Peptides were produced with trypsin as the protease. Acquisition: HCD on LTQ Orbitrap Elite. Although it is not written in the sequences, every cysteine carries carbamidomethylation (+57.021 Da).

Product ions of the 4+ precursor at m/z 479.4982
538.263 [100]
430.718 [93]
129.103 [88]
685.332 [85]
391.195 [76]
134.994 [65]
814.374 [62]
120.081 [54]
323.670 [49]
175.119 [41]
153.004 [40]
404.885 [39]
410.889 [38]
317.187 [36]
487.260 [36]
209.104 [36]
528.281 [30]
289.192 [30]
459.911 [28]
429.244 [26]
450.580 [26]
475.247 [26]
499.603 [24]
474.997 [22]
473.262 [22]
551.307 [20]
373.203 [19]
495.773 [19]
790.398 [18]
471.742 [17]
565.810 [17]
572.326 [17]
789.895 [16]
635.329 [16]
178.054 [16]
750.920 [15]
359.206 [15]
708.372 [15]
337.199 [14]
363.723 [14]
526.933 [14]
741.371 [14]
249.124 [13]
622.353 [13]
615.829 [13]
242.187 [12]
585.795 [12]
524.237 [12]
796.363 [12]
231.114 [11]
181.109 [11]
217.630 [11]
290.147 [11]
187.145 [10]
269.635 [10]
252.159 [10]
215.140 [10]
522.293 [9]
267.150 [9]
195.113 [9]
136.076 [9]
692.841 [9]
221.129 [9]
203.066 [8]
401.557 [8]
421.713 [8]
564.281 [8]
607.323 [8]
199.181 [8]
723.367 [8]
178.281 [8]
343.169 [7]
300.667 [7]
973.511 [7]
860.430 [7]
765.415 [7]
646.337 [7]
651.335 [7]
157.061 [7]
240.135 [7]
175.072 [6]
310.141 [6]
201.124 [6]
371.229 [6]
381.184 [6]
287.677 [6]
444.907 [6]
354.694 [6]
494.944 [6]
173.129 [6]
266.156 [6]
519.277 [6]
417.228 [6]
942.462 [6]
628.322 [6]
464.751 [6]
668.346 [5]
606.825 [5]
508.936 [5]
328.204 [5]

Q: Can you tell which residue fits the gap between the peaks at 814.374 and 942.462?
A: A difference of 128.088 is observed; it matches lysine (K), residue mass 128.095.

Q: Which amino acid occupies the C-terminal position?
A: Arginine [R].

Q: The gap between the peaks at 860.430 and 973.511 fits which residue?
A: The gap amounts to 113.081; the matching residue is leucine or isoleucine (L/I) at residue mass 113.084.

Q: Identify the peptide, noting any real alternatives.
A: HAKPPDVDLKEFFTDR [confident, 99%]

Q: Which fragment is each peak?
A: 538.263 [y4], 430.718 [b8++], 685.332 [y5], 391.195 [y3], 814.374 [y6], 120.081 [imm(F)], 323.670 [b6++], 175.119 [y1], 410.889 [b11+++], 487.260 [b9++], 209.104 [b2], 528.281 [y8++], 459.911 [b12+++], 475.247 [parent-NH3++++], 474.997 [parent-H2O++++], 551.307 [b10++], 373.203 [b7++], 790.398 [y13++ M+1], 471.742 [y7++], 789.895 [y13++], 635.329 [y10++], 337.199 [b3], 526.933 [y13+++], 741.371 [y12++], 249.124 [int(FT)], 615.829 [b11++], 242.187 [int(LK)], 585.795 [y9++], 524.237 [int(PPDVD)], 796.363 [y6-H2O], 231.114 [int(FT-H2O)], 181.109 [a2], 217.630 [b4++], 290.147 [y2], 269.635 [y4++], 195.113 [int(PP)], 692.841 [y11++], 221.129 [int(FT-CO)], 421.713 [b8-H2O++], 607.323 [b11-H2O++ M+1], 343.169 [y5++], 973.511 [b9], 860.430 [b8], 646.337 [b6], 310.141 [int(PPD)], 371.229 [int(LKE)], 266.156 [b5++], 519.277 [y8-H2O++], 417.228 [b4-NH3], 942.462 [y7], 628.322 [b6-H2O], 606.825 [b11-H2O++], 508.936 [b13+++]

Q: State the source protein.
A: Calmegin (Clgn, P52194), residues 209 to 224.

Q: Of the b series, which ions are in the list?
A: b2, b3, b4, b5, b6, b7, b8, b9, b10, b11, b12 and b13.

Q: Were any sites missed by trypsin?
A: 1 skipped, after K10.